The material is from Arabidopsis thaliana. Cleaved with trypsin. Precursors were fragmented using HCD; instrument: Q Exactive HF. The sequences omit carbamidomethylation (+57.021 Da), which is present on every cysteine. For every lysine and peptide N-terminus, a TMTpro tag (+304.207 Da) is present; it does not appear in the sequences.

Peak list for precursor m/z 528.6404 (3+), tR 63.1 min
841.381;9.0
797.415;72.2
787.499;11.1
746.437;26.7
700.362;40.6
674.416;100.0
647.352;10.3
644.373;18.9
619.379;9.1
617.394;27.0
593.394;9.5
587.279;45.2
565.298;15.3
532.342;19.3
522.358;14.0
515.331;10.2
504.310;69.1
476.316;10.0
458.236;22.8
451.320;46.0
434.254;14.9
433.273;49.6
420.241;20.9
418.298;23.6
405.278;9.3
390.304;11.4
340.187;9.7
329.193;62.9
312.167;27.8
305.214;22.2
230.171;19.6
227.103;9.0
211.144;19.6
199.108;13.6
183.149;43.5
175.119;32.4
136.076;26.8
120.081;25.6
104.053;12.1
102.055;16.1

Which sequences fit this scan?
QALGLPLEEPGR (secure)

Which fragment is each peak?
Imm-E = 102.055, y1+ = 175.119, internal LP-CO = 183.149, internal EP-CO = 199.108, internal LP = 211.144, internal EP = 227.103, tag ion = 305.214, y3-NH3+ = 312.167, y3+ = 329.193, internal PLE = 340.187, a1+ = 405.278, b1+ = 433.273, y4+ = 458.236, a2+ = 476.316, b2+ = 504.310, y5+ = 587.279, b3+ = 617.394, b4+ = 674.416, y6+ = 700.362, b5+ = 787.499, y7+ = 797.415

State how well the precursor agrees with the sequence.
Theory gives m/z 528.6407; the error is then -0.6 ppm.

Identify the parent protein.
Protein PLASTID TRANSCRIPTIONALLY ACTIVE 10 (PTAC10, F4JF21), residues 532 to 543; it is shared, with other genes numbering 1.